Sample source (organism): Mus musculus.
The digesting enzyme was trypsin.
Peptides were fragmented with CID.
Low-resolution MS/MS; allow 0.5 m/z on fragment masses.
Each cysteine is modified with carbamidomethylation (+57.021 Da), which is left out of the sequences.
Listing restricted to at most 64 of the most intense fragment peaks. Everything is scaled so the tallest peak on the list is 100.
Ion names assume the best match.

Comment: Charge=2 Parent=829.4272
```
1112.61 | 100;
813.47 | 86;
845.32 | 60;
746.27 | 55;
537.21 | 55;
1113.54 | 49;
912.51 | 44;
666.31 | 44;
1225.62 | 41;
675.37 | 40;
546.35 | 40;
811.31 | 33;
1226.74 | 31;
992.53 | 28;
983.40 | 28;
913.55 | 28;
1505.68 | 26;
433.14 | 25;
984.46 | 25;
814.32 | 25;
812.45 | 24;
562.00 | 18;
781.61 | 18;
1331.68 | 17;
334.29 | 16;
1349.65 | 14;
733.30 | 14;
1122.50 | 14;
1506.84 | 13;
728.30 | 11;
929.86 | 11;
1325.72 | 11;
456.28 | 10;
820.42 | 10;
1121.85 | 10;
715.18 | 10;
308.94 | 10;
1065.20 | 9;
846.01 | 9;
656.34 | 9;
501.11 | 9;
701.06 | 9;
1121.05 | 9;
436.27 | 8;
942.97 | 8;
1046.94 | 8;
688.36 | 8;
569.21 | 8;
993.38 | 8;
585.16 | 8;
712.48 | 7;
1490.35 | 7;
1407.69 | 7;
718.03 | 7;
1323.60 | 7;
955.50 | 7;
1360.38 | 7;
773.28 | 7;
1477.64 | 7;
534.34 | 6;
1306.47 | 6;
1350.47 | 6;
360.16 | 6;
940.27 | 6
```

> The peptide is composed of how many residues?
15 residues long.

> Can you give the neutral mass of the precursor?
Using (m/z − 1.00728) × 2, the mass is 1656.840 Da.

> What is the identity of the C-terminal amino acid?
Lysine, written K.

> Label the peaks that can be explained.
ion	m/z
y5	537.21
y6 +E	666.31
y7 +F	813.47
y8 +V	912.51
y9 +A	983.40
y10 +E	1112.61
y11 +I	1225.62
b3 +ADM(+15.99)	334.29
b4 +V	433.14
b5 +I	546.35
b6 +E	675.37
b7 +A	746.27
b8 +V	845.32
b9 +F	992.53
b12 +EDL	1349.65
b14 +GV	1505.68
b7-18	728.30
b12-18	1331.68
a14	1477.64
parent-18^2	820.42
y7 isotope	814.32
y8 isotope	913.55
b9 isotope	993.38
y10 isotope	1113.54
y11 isotope	1226.74
b12 isotope	1350.47
b14 isotope	1506.84

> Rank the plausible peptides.
ADM(+15.99)VIEAVFEDLGVK(+6.02)
Chance of being right: 99%